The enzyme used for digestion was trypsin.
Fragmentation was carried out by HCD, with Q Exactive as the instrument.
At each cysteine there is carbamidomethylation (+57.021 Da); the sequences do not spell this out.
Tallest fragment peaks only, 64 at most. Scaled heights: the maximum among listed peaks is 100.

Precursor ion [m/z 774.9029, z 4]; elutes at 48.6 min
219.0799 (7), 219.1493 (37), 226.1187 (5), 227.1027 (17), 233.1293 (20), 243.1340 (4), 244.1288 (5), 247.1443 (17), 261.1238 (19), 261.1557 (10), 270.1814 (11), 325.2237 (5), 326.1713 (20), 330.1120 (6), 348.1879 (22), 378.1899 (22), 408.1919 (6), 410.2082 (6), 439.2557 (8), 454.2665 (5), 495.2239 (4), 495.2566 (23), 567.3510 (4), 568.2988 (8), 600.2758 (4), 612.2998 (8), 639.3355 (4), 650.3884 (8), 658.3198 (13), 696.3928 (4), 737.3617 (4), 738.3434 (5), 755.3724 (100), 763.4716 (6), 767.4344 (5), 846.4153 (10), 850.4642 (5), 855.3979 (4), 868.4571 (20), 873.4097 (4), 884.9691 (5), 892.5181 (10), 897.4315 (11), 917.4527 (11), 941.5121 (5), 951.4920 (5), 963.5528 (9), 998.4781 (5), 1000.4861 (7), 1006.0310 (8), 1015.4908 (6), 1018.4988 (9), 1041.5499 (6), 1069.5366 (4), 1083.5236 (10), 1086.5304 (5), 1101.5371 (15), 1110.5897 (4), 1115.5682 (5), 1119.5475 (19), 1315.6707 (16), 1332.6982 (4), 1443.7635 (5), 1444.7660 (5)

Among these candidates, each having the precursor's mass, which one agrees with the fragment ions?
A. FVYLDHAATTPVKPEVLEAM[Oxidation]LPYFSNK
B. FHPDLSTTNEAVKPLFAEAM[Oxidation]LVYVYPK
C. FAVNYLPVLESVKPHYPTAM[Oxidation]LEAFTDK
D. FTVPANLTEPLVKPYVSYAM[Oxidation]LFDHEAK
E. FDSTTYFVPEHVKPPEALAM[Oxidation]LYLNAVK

A, i.e. FVYLDHAATTPVKPEVLEAM[Oxidation]LPYFSNK. b and y ions matched to peaks: 21 for A, 0 for B, 1 for C, 2 for D and 0 for E.

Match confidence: firm
Assigned peaks:
755.3724  y6
219.1493  a2
495.2566  y4
348.1879  y3
378.1899  y6^2+
233.1293  int PY-CO
326.1713  int PEV
868.4571  y7
261.1238  int PY
1119.5475  b10
227.1027  int PE
247.1443  b2
1315.6707  b12
1101.5371  b10-H2O
658.3198  y5
917.4527  b8
846.4153  b7
261.1557  y2
1018.4988  b9
568.2988  int PEVLE
650.3884  int PVKPEV
439.2557  int PEVL
1006.0310  b18^2+
219.0799  int AM[Oxidation]
1000.4861  b9-H2O
1041.5499  b19^2+
408.1919  int PYF
1015.4908  y8
410.2082  b3
1086.5304  y9
244.1288  y2-NH3
325.2237  int PVK
738.3434  y6-NH3
884.9691  b16^2+
1444.7660  b13 13C
951.4920  y8-CH4SO
454.2665  int VKPE
941.5121  b17^2+
1443.7635  b13
737.3617  y6-H2O
495.2239  int PYFS
639.3355  int PEVLEA
243.1340  int LE